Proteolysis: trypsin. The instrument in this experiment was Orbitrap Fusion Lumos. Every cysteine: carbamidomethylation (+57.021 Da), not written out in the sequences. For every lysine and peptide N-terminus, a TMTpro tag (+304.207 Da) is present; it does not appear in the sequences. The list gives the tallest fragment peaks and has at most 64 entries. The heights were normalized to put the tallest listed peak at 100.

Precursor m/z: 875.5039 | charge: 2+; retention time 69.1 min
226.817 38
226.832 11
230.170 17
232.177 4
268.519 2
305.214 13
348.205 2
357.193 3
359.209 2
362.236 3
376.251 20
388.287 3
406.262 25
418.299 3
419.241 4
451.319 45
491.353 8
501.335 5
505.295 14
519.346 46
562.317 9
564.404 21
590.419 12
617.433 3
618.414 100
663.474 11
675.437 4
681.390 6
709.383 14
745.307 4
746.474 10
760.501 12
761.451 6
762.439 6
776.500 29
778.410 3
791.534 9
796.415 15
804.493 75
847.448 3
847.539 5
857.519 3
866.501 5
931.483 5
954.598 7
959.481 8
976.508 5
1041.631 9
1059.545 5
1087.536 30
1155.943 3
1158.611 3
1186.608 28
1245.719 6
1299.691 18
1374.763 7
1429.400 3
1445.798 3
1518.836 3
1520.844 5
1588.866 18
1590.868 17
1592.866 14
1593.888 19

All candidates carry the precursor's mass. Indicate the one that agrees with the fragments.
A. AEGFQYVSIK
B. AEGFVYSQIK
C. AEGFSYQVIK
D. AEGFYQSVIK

C = AEGFSYQVIK.

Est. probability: 0.99
Peak annotations:
m/z 451.319: y1
m/z 1087.536: b7
m/z 1186.608: b8
m/z 564.404: y2
m/z 376.251: b1
m/z 1299.691: b9
m/z 796.415: b5
m/z 709.383: b4
m/z 505.295: b2
m/z 305.214: tag ion
m/z 663.474: y3
m/z 562.317: b3
m/z 791.534: y4
m/z 1041.631: y6
m/z 959.481: b6
m/z 1374.763: y9
m/z 954.598: y5
m/z 681.390: a4
m/z 1245.719: y8
m/z 866.501: precursor-H2O++
m/z 931.483: a6
m/z 1059.545: a7
m/z 1158.611: a8
m/z 778.410: b5-H2O